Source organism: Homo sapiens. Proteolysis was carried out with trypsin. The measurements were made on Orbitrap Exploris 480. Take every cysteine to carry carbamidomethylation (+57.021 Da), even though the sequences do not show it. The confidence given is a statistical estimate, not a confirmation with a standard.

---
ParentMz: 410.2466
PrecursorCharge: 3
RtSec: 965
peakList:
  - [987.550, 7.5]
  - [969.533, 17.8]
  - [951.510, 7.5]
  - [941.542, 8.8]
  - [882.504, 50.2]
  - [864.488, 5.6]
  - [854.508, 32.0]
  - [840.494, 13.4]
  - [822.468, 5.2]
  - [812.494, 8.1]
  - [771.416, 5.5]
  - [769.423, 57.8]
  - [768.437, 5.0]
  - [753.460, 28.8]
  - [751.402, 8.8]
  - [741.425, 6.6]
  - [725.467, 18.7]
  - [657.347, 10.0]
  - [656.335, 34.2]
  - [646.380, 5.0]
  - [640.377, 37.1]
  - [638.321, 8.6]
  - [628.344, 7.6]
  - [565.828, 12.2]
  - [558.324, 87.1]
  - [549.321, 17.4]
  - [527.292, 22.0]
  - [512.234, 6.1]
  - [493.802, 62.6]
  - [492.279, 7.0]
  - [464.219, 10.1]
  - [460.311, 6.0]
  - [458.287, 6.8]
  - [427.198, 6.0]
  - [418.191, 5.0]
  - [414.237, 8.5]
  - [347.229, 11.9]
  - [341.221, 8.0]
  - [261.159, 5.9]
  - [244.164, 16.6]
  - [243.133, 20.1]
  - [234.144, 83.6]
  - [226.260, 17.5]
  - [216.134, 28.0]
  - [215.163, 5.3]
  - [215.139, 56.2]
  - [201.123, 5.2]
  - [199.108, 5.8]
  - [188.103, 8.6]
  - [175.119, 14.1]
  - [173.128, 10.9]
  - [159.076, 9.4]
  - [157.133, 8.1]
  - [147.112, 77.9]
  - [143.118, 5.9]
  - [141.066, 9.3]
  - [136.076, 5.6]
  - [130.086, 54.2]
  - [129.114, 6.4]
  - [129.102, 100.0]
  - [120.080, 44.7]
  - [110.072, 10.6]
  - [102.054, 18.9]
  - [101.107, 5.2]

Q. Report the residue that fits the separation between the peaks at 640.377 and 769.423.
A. The two peaks differ by 129.046; this matches glutamine (Q) with deamidation, residue mass 129.043.

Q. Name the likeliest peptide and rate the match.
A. IEAIRGQ(+0.98)ILSK (prob. 0.98)

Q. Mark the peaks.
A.
101.11 imm(K)
102.05 imm(E)
129.10 y1-H2O
129.11 imm(R)
130.09 y1-NH3
147.11 y1
173.13 internal LS-CO
201.12 internal LS
215.14 a2
216.13 y2-H2O
234.14 y2
243.13 b2
347.23 y3
458.29 y8++
460.31 y4
493.80 y9++
549.32 y10-H2O++
558.32 y10++
640.38 b6
646.38 y6
741.43 a7
751.40 b7-H2O
769.42 b7
854.51 a8
864.49 b8-H2O
882.50 b8

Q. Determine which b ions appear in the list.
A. b2, b6, b7 and b8.

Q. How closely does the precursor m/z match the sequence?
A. The theoretical m/z is 410.2468, which gives an error of -0.6 ppm.

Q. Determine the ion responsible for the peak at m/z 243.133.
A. m/z 243.133 is due to b2, that is, the first 2 residues (IE), charge 1+.

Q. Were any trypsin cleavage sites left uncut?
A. 1, namely after R5.